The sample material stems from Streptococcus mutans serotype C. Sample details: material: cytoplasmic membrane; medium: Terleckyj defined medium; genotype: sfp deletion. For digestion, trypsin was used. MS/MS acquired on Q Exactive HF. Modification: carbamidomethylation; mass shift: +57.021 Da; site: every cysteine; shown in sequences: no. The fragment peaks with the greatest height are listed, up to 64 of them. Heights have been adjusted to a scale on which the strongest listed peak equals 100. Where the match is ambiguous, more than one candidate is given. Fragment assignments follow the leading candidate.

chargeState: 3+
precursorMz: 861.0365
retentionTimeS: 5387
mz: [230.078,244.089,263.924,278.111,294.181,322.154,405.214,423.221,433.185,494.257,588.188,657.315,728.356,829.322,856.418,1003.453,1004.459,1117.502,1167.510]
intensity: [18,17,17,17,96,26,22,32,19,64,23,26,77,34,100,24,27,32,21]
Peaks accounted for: 294.18 (y2) | 423.22 (y3) | 494.26 (y4) | 657.32 (y5) | 728.36 (y6) | 856.42 (y8) | 1003.45 (y9) | 1117.50 (y10) | 230.08 (b2) | 588.19 (b5) | 829.32 (b7) | 405.21 (y3-H2O) | 1167.51 (y20-H2O 2+) | 1004.46 (y9 iso1)
Sequence: NDQDDLQWYTANNM(ox)GAAYAEFK (99%)
Mods: oxidation on M14
Theoretical neutral mass: 2580.0863 Da
Precursor error: +0.5 ppm
Explained intensity: 86%
Cleavages seen: 11 of 21
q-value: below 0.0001
Neutral mass: 2580.088 Da
Order not fixed by the main ion series: N1-D2, Q3-D5, L6-Q7, W8-N12, G15-A16, F21-K22